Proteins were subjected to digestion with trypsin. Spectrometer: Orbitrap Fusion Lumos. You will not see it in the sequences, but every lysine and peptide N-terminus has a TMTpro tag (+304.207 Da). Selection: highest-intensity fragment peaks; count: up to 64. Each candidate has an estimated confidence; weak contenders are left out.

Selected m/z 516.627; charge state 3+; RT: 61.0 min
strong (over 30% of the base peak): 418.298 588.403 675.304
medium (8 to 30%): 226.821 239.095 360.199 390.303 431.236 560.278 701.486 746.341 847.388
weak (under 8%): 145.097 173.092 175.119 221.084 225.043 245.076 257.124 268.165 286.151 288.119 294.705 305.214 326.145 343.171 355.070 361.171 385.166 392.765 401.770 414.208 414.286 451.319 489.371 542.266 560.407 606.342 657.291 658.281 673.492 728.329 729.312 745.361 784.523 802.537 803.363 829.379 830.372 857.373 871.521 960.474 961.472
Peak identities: 175.119 y1 +R, 360.199 y3 +GQ, 431.236 y4 +A, 560.278 y5 +E, 675.304 y6 +D, 746.341 y7 +A, 847.388 y8 +T, 960.474 y9 +I, 418.298 b1 +I, 588.403 b3 +VA, 701.486 b4 +I, 802.537 b5 +T, 286.151 y2-NH3, 343.171 y3-NH3, 414.208 y4-NH3, 542.266 y5-H2O, 657.291 y6-H2O, 658.281 y6-NH3, 728.329 y7-H2O, 729.312 y7-NH3, 829.379 y8-H2O, 784.523 b5-H2O, 390.303 a1, 489.371 a2, 560.407 a3, 673.492 a4, 145.097 int(TA-CO), 173.092 int(TA), 245.076 int(DE), 257.124 int(AGQ), 288.119 int(TAD), 305.214 intact tag, 961.472 y9 isotope
Suggested sequence: IVAITADEAGQR (confident, 99%)
Theoretical neutral mass: 1546.8640 Da; Cleavages seen: 9 of 11; Precursor neutral mass: 1546.859 Da; Residues the ladder does not order: V2-A3, G10-Q11